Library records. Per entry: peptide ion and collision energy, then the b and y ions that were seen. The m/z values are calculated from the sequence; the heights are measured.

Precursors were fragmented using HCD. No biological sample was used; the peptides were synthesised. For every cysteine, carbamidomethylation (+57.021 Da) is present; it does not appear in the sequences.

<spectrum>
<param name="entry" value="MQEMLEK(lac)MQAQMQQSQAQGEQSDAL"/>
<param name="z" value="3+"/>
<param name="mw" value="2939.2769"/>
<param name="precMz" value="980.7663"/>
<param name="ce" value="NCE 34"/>
<m_z>132.102 203.139 260.106 389.149 481.720 520.189 533.257 633.273 646.788 719.321 762.316 962.432 1093.473 1292.568</m_z>
<int>40 60 100 99 12 32 27 24 10 13 24 52 15 19</int>
<annotation>"y1" "y2" "b2" "b3" "b7^2+" "b4" "y5" "b5" "b10^2+" "y7" "b6" "b7" "b8" "b10"</annotation>
</spectrum>

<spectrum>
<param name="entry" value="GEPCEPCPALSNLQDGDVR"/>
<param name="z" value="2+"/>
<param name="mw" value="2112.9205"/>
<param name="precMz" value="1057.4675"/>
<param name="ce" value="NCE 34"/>
<m_z>175.119 274.187 389.214 1840.748</m_z>
<int>17 100 5 29</int>
<annotation>"y1" "y2" "y3" "b17"</annotation>
</spectrum>

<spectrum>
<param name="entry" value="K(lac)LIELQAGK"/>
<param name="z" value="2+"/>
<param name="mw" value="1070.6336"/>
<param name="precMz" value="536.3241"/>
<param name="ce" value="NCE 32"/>
<m_z>147.113 204.134 275.171 314.207 323.182 379.724 403.230 427.292 434.761 436.266 516.314 556.334 645.357 669.418 758.441 797.477 871.525 925.535</m_z>
<int>19 16 24 42 1 1 12 17 1 2 24 8 32 1 100 1 29 1</int>
<annotation>"y1" "y2" "y3" "b2" "y6^2+" "y7^2+" "y4" "b3" "b7^2+" "y8^2+" "y5" "b4" "y6" "b5" "y7" "b6" "y8" "b8"</annotation>
</spectrum>

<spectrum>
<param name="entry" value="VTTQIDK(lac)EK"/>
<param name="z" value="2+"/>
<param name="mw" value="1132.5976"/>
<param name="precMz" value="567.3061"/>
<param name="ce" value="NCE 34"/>
<m_z>147.113 201.123 276.155 302.171 430.230 467.248 476.271 517.772 591.298 658.341 704.383 832.441 933.489 1034.536</m_z>
<int>54 33 14 3 6 3 31 2 59 5 95 29 100 30</int>
<annotation>"y1" "b2" "y2" "b3" "b4" "y7^2+" "y3" "y8^2+" "y4" "b6" "y5" "y6" "y7" "y8"</annotation>
</spectrum>